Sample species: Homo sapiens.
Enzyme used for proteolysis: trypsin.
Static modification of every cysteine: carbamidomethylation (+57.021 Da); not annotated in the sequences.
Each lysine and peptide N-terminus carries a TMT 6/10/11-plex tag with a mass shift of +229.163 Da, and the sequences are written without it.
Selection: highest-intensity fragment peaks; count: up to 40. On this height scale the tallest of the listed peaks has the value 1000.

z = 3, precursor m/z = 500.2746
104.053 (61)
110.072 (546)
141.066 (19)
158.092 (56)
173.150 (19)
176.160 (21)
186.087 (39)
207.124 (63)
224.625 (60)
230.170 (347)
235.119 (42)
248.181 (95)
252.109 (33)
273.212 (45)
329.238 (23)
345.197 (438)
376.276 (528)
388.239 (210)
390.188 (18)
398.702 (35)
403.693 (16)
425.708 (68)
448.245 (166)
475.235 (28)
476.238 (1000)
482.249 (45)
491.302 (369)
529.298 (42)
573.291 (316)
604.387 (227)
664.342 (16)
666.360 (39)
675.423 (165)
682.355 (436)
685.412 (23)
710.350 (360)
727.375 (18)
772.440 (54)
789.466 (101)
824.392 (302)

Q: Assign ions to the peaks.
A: {"376.276": "y1+ +K", "491.302": "y2+ +D", "604.387": "y3+ +L", "675.423": "y4+ +A", "789.466": "y5+ +N", "345.197": "b1+ +D", "476.238": "b2+ +M", "573.291": "b3+ +P", "710.350": "b4+ +H", "824.392": "b5+ +N", "772.440": "y5-NH3+", "403.693": "b5-H2O++", "448.245": "a2+", "682.355": "a4+", "158.092": "int. NA-CO", "186.087": "int. NA", "207.124": "int. PH-CO", "235.119": "int. PH", "252.109": "int. HN", "104.053": "imm. M", "110.072": "imm. H", "230.170": "intact tag"}

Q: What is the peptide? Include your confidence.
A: DMPHNALDK
Confidence: 0.99

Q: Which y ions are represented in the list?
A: y1, y2, y3, y4 and y5.